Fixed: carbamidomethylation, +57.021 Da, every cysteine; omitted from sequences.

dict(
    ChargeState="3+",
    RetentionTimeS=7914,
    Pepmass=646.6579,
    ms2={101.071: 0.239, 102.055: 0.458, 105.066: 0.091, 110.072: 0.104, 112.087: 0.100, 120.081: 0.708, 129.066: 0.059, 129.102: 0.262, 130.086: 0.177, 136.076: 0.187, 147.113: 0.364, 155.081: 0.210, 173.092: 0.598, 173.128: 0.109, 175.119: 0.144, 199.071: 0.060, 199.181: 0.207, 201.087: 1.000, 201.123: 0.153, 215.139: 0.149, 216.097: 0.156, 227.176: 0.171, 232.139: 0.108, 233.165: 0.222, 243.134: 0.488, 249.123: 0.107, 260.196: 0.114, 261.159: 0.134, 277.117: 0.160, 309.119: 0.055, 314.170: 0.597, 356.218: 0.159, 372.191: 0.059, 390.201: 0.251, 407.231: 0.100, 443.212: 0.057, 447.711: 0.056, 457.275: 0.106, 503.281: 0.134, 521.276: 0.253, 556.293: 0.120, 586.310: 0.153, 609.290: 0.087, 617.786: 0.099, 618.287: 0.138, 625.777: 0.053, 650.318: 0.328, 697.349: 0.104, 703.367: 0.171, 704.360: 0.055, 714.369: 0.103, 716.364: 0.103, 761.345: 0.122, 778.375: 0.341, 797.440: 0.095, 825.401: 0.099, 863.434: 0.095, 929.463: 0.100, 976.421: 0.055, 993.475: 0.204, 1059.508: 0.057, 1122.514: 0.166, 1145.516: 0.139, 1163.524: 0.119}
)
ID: AELLEFLESQQENM(ox)IK (99%)
PTMs: oxidation on M14
Formula: C84H136N20O30S
Cleavages seen: 12 of 15
Organism: Homo sapiens
Residues the ladder does not order: A1-E2, L4-E5, S9-Q10
Annotation:
m/z 101.071: Imm-Q
m/z 102.055: Imm-E
m/z 120.081: Imm-F
m/z 129.102: y1-H2O
m/z 130.086: y1-NH3
m/z 147.113: y1
m/z 173.092: a2
m/z 199.181: LL-CO internal
m/z 201.087: b2
m/z 215.139: EL-CO internal
m/z 216.097: SQ internal
m/z 227.176: LL internal
m/z 233.165: FL-CO internal
m/z 243.134: EL internal
m/z 249.123: EF-CO internal
m/z 260.196: y2
m/z 261.159: FL internal
m/z 277.117: EF internal
m/z 314.170: b3
m/z 356.218: ELL internal
m/z 390.201: y3-NH3
m/z 407.231: y3
m/z 457.275: y4-CH4SO
m/z 521.276: y4
m/z 556.293: b5
m/z 609.290: y10-H2O 2+
m/z 650.318: y5
m/z 703.367: b6
m/z 761.345: y6-NH3
m/z 778.375: y6
m/z 929.463: y8-CH4SO
m/z 993.475: y8
m/z 1122.514: y9

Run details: Derived from Homo sapiens. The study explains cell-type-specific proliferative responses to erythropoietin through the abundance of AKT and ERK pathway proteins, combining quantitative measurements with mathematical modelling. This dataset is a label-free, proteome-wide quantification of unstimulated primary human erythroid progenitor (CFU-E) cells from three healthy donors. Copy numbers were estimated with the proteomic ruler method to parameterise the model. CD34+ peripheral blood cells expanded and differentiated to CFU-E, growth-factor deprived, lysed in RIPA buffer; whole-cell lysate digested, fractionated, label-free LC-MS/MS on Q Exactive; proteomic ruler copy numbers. Conditions of this sample: strain: primary erythroid progenitor (CFU-E) cells; material: whole cell lysate; clinical group: healthy donor; treatment: unstimulated, growth factor deprived; method: label-free LC-MS/MS, Q Exactive. Proteins were proteolysed with trypsin. Frag. method: HCD.